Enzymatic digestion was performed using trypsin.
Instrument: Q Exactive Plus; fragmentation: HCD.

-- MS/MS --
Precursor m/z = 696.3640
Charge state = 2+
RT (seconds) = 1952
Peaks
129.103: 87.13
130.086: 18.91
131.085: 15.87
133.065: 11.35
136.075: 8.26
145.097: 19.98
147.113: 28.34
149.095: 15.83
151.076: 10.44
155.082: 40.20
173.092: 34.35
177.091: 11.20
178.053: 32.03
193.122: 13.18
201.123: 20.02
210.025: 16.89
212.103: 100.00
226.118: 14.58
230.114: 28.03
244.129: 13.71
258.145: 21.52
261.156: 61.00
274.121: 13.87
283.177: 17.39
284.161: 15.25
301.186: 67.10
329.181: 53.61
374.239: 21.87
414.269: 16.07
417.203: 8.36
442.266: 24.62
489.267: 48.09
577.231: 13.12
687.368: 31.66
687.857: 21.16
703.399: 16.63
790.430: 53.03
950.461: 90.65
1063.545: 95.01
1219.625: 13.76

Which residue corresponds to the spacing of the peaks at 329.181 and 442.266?
The separation is 113.085, consistent with leucine or isoleucine (L/I) at residue mass 113.084.

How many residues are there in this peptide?
13 amino acid residues.

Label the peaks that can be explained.
m/z 147.113: y1
m/z 261.156: y2
m/z 374.239: y3
m/z 489.267: y4
m/z 703.399: y6
m/z 790.430: y7
m/z 950.461: y8
m/z 1063.545: y9
m/z 1219.625: y11
m/z 173.092: b2
m/z 230.114: b3
m/z 329.181: b4
m/z 442.266: b5
m/z 129.103: y1-H2O
m/z 130.086: y1-NH3
m/z 244.129: y2-NH3
m/z 155.082: b2-H2O
m/z 212.103: b3-H2O
m/z 145.097: a2
m/z 301.186: a4
m/z 414.269: a5
m/z 687.857: precursor-NH3++
m/z 258.145: internal-TGV
m/z 274.121: internal-LC[+57.0215]

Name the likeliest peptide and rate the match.
ATGVLC[+57.0215]STIDINK
Assignment confidence: high

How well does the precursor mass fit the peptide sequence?
The expected m/z is 696.3636, making the error +0.6 ppm.